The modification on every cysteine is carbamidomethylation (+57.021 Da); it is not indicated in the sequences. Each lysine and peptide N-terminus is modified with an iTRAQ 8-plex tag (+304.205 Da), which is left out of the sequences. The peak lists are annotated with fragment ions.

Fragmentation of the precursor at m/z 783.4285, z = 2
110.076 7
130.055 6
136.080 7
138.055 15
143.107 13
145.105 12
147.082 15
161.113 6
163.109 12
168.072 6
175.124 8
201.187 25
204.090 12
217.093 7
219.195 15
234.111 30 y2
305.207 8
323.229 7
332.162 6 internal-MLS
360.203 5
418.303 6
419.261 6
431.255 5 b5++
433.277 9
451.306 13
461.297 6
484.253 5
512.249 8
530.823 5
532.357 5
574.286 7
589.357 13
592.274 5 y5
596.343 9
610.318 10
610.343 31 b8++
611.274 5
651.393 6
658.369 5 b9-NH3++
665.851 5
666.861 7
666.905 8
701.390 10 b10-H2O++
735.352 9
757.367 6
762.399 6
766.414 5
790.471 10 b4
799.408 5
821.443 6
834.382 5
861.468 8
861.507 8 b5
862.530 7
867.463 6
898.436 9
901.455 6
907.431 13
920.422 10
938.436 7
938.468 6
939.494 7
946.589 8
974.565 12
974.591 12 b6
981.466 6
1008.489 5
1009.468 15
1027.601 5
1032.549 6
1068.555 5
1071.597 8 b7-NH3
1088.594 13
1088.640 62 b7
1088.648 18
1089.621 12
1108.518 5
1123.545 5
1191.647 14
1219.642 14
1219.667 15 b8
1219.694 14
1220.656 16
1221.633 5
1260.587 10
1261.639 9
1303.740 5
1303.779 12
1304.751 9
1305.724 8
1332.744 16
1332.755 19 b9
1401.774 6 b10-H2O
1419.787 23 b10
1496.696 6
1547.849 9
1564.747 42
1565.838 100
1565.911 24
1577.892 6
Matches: {"TRVEAINMLSQ": "99%"}
Mods: only the fixed ones; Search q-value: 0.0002

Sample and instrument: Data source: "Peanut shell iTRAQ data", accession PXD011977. The analysed material came from Arachis hypogaea. Recorded for this sample: run type: fraction series; material: shell; extract: high-pH reversed-phase peptide fraction; itraq channels: mixed treatment conditions. Protein cleavage by trypsin. Mass spectrometer: TripleTOF 5600.